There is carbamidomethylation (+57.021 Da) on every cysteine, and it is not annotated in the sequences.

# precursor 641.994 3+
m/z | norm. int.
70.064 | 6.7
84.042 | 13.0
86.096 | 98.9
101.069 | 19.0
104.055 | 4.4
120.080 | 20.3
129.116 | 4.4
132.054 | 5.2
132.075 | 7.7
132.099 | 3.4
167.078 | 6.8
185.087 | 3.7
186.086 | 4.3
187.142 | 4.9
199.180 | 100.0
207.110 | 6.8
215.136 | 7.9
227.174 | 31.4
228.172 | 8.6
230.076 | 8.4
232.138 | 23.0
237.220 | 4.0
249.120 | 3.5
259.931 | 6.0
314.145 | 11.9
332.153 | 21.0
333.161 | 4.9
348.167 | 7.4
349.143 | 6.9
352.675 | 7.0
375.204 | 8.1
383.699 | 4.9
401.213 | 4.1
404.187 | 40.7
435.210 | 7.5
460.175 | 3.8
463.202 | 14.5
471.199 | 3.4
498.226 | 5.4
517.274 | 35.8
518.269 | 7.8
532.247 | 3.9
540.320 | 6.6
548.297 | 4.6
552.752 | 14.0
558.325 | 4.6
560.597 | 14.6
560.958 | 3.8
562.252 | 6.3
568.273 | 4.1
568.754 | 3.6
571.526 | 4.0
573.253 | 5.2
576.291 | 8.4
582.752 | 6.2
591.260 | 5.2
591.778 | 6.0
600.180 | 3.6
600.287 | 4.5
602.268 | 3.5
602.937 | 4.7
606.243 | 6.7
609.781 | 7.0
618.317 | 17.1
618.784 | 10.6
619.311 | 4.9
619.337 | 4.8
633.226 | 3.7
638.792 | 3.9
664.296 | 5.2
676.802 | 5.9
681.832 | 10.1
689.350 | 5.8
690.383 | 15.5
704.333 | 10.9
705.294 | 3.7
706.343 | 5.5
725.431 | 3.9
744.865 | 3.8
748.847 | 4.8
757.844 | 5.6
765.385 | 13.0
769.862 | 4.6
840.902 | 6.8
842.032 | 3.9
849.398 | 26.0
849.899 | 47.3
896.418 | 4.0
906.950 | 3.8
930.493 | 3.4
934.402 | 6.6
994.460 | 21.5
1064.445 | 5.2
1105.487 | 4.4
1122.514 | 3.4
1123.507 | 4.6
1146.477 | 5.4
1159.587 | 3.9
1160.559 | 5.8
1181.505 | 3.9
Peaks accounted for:
232.138 → y2 +GR
404.187 → y4 +GD
517.274 → y5 +L
618.317 → y6 +T
765.385 → y7 +F
994.460 → y10 +GGD
1122.514 → y11 +Q
849.398 → y16++
227.174 → b2 +II
558.325 → b5 +PSF
1159.587 → b11
1105.487 → y11-NH3
552.752 → y11-H2O++
609.781 → y12-NH3++
748.847 → y14-NH3++
840.902 → y16-NH3++
540.320 → b5-H2O
199.180 → a2
186.086 → int QG
187.142 → int TL-CO
215.136 → int TL
230.076 → int GGD
463.202 → int PSFM
70.064 → P immonium
86.096 → L/I immonium
101.069 → Q immonium
104.055 → M immonium
120.080 → F immonium
849.899 → y16++ iso1
Possible identities: {"IIPSFMLQGGDFTLGDGR": 0.99}
PTMs: none
Formula: C86H134N22O26S
Intensity explained: 58%
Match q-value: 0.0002
Protein match: Peptidyl-prolyl cis-trans isomerase (L484_022005, W9RP45)
Precursor neutral mass: 1922.960 Da
Residues the ladder does not order: P3-F5, M6-L7, G9-D11, G15-D16, G17-R18

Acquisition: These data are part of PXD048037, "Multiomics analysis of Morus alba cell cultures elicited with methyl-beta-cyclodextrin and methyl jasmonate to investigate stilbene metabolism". The biological source of the sample is Morus alba. Digested with trypsin. Recorded with CID fragmentation (instrument: 6550 iFunnel Q-TOF LC/MS).